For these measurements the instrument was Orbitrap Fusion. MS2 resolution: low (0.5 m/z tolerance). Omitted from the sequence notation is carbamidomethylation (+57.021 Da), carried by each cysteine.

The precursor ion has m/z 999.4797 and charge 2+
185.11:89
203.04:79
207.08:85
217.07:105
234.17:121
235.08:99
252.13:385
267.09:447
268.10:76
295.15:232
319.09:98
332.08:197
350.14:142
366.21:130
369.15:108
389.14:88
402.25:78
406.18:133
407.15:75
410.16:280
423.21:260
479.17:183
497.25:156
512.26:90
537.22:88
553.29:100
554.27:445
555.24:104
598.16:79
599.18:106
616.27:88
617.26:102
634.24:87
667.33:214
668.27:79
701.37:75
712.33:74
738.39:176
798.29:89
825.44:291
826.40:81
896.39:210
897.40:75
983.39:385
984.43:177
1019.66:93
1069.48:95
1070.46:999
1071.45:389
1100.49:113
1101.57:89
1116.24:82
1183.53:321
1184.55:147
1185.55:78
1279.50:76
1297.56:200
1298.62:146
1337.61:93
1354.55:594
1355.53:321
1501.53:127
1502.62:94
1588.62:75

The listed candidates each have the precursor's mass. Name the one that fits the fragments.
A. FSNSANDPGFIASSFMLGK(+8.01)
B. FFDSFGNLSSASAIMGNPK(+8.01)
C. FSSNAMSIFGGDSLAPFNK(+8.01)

B = FFDSFGNLSSASAIMGNPK(+8.01). Count the b and y ions that match: 3 for A, 19 for B and 2 for C.

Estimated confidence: 99%
Explained peaks:
252.13 → y2 +PK(+8.01)
366.21 → y3 +N
423.21 → y4 +G
554.27 → y5 +M
667.33 → y6 +I
738.39 → y7 +A
825.44 → y8 +S
896.39 → y9 +A
983.39 → y10 +S
1070.46 → y11 +S
1183.53 → y12 +L
1297.56 → y13 +N
1354.55 → y14 +G
1588.62 → y16 +SF
295.15 → b2 +FF
410.16 → b3 +D
497.25 → b4 +S
701.37 → b6 +FG
234.17 → y2-H2O
406.18 → y4-NH3
537.22 → y5-NH3
1279.50 → y13-H2O
1337.61 → y14-NH3
479.17 → b4-H2O
798.29 → b7-NH3
267.09 → a2
616.27 → a5
555.24 → y5+i
668.27 → y6+i
826.40 → y8+i
897.40 → y9+i
984.43 → y10+i
1071.45 → y11+i
1184.55 → y12+i
1298.62 → y13+i
1355.53 → y14+i